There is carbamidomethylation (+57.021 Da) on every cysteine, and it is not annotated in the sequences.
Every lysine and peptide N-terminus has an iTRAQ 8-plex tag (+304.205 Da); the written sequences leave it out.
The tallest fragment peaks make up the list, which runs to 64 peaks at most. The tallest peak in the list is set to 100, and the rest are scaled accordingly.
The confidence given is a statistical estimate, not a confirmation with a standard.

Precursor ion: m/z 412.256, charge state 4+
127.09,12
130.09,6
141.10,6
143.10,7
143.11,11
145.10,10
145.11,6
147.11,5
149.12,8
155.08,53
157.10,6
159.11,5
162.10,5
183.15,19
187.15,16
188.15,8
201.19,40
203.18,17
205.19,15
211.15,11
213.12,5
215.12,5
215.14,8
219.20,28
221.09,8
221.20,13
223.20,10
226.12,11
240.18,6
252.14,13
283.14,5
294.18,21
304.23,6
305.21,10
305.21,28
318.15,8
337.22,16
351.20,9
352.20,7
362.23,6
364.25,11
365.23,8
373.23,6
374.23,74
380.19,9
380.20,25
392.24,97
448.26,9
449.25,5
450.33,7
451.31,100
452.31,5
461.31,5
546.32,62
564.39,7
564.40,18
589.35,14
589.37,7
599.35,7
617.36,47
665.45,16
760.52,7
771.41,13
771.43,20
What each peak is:
intact tag 305.21
a1 364.25
b1 392.24
y1 451.31
a2 461.31
b3 546.32
y2 564.40
b4-18 599.35
b4 617.36
y3 665.45
y4-18 760.52
b6 771.43
Call: SPGAPGPLTLK
P(correct): 99%
Also possible: n/a
Theoretical neutral mass: 1645.0024 Da | Explained intensity: 39% | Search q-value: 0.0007 | Taxon: Felis catus | Measured neutral mass: 1644.995 Da | Residues the ladder does not order: P2-G3, P5-G6, P7-L8

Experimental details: The material is from Felis catus. The sample: time: 7 days post-infection. The enzyme used for digestion was trypsin. The instrument in this experiment was TripleTOF 5600.